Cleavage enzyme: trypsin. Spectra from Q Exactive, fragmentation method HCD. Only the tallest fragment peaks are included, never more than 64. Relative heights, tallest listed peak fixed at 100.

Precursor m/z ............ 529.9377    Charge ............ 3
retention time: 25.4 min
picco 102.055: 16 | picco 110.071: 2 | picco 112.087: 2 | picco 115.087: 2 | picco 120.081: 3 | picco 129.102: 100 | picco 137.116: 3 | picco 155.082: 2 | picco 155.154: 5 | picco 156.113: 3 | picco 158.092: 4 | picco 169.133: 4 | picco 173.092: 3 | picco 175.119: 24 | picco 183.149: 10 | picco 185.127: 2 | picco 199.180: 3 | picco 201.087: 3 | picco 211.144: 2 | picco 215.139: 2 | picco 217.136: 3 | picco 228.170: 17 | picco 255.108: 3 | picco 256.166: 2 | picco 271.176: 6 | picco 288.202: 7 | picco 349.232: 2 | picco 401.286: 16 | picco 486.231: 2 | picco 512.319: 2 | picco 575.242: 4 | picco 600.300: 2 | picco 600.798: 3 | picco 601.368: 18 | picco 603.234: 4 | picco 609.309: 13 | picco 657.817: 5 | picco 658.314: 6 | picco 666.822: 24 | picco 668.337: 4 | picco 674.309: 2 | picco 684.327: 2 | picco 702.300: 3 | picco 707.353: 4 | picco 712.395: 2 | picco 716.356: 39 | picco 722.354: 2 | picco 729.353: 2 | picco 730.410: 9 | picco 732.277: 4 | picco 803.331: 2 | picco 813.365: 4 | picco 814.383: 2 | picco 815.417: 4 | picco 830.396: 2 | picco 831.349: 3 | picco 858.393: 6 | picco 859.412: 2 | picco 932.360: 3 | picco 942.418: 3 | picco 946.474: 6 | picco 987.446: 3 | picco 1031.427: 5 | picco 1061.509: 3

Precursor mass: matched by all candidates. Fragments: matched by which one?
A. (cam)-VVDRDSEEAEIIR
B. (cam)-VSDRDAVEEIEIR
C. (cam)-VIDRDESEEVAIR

A. Ion matches (b and y): 15 for A, 4 for B and 4 for C.

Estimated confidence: 90%
Explained peaks: y(1) at 175.119 | y(2) at 288.202 | y(3) at 401.286 | y(5) at 601.368 | y(6) at 730.410 | y(8) at 946.474 | y(9) at 1061.509 | y(10)²⁺ at 609.309 | y(11)²⁺ at 666.822 | y(12)²⁺ at 716.356 | b(2) at 256.166 | b(6) at 729.353 | b(7) at 858.393 | b(8) at 987.446 | b(12)²⁺ at 707.353 | y(1)-NH3 at 158.092 | y(2)-NH3 at 271.176 | y(4)-H2O at 512.319 | y(6)-H2O at 712.395 | y(10)-H2O²⁺ at 600.300 | y(10)-NH3²⁺ at 600.798 | y(11)-H2O²⁺ at 657.817 | y(11)-NH3²⁺ at 658.314 | a(1) at 129.102 | a(2) at 228.170 | a(7) at 830.396 | int EA-CO at 173.092 | int EA at 201.087 | int VDRD at 486.231 | immonium E at 102.055 | immonium R-NH3 at 112.087